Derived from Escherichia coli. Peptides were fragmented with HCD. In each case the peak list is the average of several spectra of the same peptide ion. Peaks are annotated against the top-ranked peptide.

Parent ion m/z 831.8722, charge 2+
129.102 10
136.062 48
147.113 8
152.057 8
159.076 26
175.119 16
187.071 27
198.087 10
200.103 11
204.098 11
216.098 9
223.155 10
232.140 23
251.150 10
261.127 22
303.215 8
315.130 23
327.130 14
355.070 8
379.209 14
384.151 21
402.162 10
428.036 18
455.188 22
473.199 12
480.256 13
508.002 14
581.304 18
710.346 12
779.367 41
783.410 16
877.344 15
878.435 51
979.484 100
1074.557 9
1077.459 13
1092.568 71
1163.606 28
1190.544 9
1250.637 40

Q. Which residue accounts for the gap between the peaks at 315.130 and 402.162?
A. Measured gap 87.032 versus residue mass 87.032: a match to serine (S).

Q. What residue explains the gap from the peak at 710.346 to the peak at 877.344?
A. The two peaks differ by 166.998; this matches serine (S) with phosphorylation, residue mass 166.998.

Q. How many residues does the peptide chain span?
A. Residue count: 15.

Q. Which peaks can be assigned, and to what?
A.
- 175.119: y1
- 232.140: y2
- 379.209: y3
- 480.256: y4
- 581.304: y5
- 710.346: y6
- 877.344: y7
- 1077.459: y9
- 1190.544: y10
- 187.071: b2
- 315.130: b3
- 402.162: b4
- 473.199: b5
- 779.367: y7-H3PO4
- 878.435: y8-H3PO4
- 979.484: y9-H3PO4
- 1092.568: y10-H3PO4
- 1163.606: y11-H3PO4
- 1250.637: y12-H3PO4
- 384.151: b4-H2O
- 455.188: b5-H2O
- 159.076: a2
- 198.087: internal QS-H2O
- 200.103: internal AQ
- 216.098: internal QS

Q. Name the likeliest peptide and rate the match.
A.
- DAQSALTVS(ph)ETTFGR (very strong)

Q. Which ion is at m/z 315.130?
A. The signal at m/z 315.130 corresponds to b3, namely the first 3 residues (DAQ), charge 1+.

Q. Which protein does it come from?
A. Large ribosomal subunit protein uL4 (rplD, P60723), residues 7 to 21.

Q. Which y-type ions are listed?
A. y1, y2, y3, y4, y5, y6, y7, y9 and y10.

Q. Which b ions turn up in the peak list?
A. b2, b3, b4 and b5.